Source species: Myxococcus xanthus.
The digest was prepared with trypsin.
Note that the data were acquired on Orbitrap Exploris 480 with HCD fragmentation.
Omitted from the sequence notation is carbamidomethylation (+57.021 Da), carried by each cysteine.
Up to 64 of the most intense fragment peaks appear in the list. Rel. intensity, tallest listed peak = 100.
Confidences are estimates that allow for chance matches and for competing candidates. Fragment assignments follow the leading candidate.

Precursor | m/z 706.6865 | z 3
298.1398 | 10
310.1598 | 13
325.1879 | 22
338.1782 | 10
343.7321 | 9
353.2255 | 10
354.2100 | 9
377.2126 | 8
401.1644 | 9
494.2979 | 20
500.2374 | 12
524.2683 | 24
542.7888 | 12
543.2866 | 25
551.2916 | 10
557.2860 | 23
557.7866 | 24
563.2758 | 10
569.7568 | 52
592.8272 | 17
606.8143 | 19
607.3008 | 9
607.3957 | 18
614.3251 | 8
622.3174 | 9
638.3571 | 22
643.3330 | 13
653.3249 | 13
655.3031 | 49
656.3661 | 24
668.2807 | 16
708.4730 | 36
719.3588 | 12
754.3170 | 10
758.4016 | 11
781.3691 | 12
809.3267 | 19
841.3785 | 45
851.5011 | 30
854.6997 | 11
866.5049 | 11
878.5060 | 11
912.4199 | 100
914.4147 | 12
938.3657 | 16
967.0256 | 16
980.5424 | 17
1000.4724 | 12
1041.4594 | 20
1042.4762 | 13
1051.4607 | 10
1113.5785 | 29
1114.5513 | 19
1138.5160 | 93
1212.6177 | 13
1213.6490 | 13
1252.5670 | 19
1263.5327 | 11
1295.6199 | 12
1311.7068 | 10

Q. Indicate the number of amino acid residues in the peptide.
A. The peptide is 18 residues long.

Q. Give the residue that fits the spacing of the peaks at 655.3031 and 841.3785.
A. Spacing 186.0754 -> tryptophan (W), residue mass 186.0793.

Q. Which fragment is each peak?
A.
338.1782 y2 +YR
524.2683 y3 +W
655.3031 y4 +M
841.3785 y5 +W
912.4199 y6 +A
1041.4594 y7 +E
1138.5160 y8 +P
569.7568 y8^2
1252.5670 y9 +N
656.3661 b7
866.5049 b9 +PI
980.5424 b10 +N
638.3571 b7-H2O
298.1398 int. PEA
325.1879 int. PIN
622.3174 int. PINPEA

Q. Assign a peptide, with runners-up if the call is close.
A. LLGSVGEPINPEAWMWYR
Match probability: 99%

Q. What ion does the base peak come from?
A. m/z 912.4199 is labelled y6, which refers to the last 6 residues (AWMWYR), charge 1+.

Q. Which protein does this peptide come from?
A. Acetyl-coenzyme A synthetase (acsA, A0AAE6FYK7), residues 395 to 412; it is shared, with other genes numbering 1.